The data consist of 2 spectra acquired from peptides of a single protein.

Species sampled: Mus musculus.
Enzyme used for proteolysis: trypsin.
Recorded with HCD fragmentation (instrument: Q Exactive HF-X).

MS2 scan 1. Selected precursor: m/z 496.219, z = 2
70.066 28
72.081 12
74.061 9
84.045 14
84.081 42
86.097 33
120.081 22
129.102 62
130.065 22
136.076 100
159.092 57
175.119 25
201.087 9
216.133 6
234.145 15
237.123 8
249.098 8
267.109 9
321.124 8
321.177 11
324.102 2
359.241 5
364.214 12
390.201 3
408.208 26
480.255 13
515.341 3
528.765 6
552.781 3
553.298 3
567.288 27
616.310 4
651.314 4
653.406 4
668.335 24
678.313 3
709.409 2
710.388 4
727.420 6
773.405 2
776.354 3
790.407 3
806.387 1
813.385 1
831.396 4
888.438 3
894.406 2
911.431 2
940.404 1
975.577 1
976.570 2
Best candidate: GCYTSGTFR 99%
Annotated peaks:
70.066 28 ?
72.081 12 ?
74.061 9 imm. T
84.045 14 ?
84.081 42 ?
86.097 33 ?
120.081 22 imm. F
129.102 62 ?
130.065 22 ?
136.076 100 imm. Y
159.092 57 ?
175.119 25 y1
201.087 9 ?
216.133 6 ?
234.145 15 ?
237.123 8 ?
249.098 8 ?
267.109 9 ?
321.124 8 ?
321.177 11 ?
324.102 2 b3
359.241 5 ?
364.214 12 ?
390.201 3 ?
408.208 26 ?
480.255 13 y4
515.341 3 ?
528.765 6 ?
552.781 3 ?
553.298 3 ?
567.288 27 y5
616.310 4 ?
651.314 4 y6-NH3
653.406 4 ?
668.335 24 y6
678.313 3 ?
709.409 2 ?
710.388 4 ?
727.420 6 ?
773.405 2 ?
776.354 3 ?
790.407 3 ?
806.387 1 ?
813.385 1 y7-H2O
831.396 4 y7
888.438 3 ?
894.406 2 ?
911.431 2 ?
940.404 1 ?
975.577 1 ?
976.570 2 ?

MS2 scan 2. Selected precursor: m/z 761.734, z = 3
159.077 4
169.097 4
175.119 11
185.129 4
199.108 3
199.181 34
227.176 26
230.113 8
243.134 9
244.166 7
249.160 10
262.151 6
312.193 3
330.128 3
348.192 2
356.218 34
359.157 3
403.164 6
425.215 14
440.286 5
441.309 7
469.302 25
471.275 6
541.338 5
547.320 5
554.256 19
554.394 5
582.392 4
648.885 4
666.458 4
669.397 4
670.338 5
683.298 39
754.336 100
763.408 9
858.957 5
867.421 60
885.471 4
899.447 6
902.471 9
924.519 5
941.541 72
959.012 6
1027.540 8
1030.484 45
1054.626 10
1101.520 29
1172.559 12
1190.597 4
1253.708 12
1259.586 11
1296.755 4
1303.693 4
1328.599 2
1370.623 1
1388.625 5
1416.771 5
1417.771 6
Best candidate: IIKPTLTQESAAYIAEEYSR 99%
Annotated peaks:
159.077 4 SA internal
169.097 4 ?
175.119 11 y1
185.129 4 IA internal
199.108 3 PT internal
199.181 34 a2
227.176 26 b2
230.113 8 TQ internal
243.134 9 ?
244.166 7 ?
249.160 10 ?
262.151 6 y2
312.193 3 PTL internal
330.128 3 AEE internal
348.192 2 AYI internal
356.218 34 ?
359.157 3 TQE internal
403.164 6 ?
425.215 14 y3
440.286 5 IKPT internal
441.309 7 ?
469.302 25 ?
471.275 6 ?
541.338 5 ?
547.320 5 b10-H2O^2
554.256 19 y4
554.394 5 ?
582.392 4 ?
648.885 4 ?
666.458 4 b6
669.397 4 ?
670.338 5 PTLTQE internal
683.298 39 y5
754.336 100 y6
763.408 9 ?
858.957 5 ?
867.421 60 y7
885.471 4 ?
899.447 6 ?
902.471 9 ?
924.519 5 ?
941.541 72 ?
959.012 6 ?
1027.540 8 ?
1030.484 45 y8
1054.626 10 ?
1101.520 29 y9
1172.559 12 y10
1190.597 4 ?
1253.708 12 b12
1259.586 11 y11
1296.755 4 ?
1303.693 4 ?
1328.599 2 ?
1370.623 1 y12-H2O
1388.625 5 y12
1416.771 5 b13
1417.771 6 b13 iso1
Likely also present: LLELLPGKVLNGEK, charge 2, m/z 761.96; its peaks: b3 356.218, b4 469.302, y9 941.541, y10 1054.626, y12 1296.755

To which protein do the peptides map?
DNA replication licensing factor MCM3 (Mcm3, P25206).

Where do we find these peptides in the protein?
GCYTSGTFR (249-257), IIKPTLTQESAAYIAEEYSR (577-596).

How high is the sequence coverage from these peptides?
Coverage = 29/812 residues = 4%.